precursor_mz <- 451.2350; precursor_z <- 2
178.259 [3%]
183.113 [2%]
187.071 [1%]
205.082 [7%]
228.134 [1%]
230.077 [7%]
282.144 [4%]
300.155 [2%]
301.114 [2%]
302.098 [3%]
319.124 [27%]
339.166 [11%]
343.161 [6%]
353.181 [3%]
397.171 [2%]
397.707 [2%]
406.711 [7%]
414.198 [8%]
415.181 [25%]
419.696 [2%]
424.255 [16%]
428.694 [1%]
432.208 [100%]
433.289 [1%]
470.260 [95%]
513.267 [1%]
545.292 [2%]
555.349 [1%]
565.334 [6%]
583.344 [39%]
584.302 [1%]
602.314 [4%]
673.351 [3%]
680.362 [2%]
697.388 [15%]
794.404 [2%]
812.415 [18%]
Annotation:
y2-H2O	187.071
y2	205.082
internal IN	228.134
internal ND	230.077
b3-H2O	282.144
b3	300.155
y3-H2O	301.114
y3-NH3	302.098
y3	319.124
b4-H2O	339.166
internal IND	343.161
y4-H2O	414.198
y4-NH3	415.181
y4	432.208
b5	470.260
y5	545.292
a6	555.349
b6-H2O	565.334
b6	583.344
y6-H2O	584.302
y6	602.314
y7	673.351
b7-NH3	680.362
b7	697.388
b8-H2O	794.404
b8	812.415
Rank 1: EVAGIINDA
Certainty: near certain
Modified residues: none
Elemental formula: C38H64N10O15
Theoretical neutral mass: 900.4553 Da
Explained intensity: 91%
Backbone bonds with an ion: 7 of 8
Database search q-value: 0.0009
Source protein: Cytoskeleton-associated protein 5 (CKAP5, Q14008)
Protein positions: 883-891
Taxon: Homo sapiens
Observed mass: 900.455 Da
Order taken from the database: E1-V2

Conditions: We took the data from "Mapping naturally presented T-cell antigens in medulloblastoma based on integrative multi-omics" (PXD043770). The sample analysed here came from Homo sapiens. Sample conditions: material: brain tumor tissue; clinical group: medulloblastoma; extract: HLA class I immunoprecipitation (W6/32). A protease was not used on the sample before the peptides were measured. Acquisition details: instrument Orbitrap Fusion Lumos, fragmentation CID.